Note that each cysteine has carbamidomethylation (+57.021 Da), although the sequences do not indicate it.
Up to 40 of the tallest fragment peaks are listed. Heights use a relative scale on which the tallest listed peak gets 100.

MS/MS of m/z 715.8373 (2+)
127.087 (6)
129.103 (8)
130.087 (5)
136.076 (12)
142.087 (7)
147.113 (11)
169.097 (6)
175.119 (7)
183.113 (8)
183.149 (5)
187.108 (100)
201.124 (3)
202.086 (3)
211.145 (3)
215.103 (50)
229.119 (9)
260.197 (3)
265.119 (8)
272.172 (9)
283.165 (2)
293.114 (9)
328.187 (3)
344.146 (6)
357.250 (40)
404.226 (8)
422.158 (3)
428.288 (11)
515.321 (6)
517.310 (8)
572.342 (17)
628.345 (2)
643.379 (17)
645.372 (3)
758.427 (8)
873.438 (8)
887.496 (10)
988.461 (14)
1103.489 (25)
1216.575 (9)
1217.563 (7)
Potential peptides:
* DVLDDDDAGSAPLK (prob. 0.99)
Modifications: none
Monoisotopic mass: 1429.6573 Da
Precursor error: +1.9 ppm
Protein match: Basigin (BSG, P35613)
Location: 353-366
Organism: Homo sapiens
Observed mass: 1429.660 Da
Residues the ladder does not order: D1-V2
Assigned peaks:
129.10 → y1-H2O
130.09 → y1-NH3
147.11 → y1
169.10 → internal AP
183.15 → internal PL-CO
187.11 → a2
201.12 → internal LD-CO
211.15 → internal PL
215.10 → b2
229.12 → internal LD
260.20 → y2
328.19 → b3
344.15 → internal LDD
357.25 → y3
428.29 → y4
515.32 → y5
572.34 → y6
643.38 → y7
873.44 → y9
988.46 → y10
1103.49 → y11
1216.58 → y12

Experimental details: In terms of species, the sample is from Homo sapiens. Note that fragmentation was by HCD.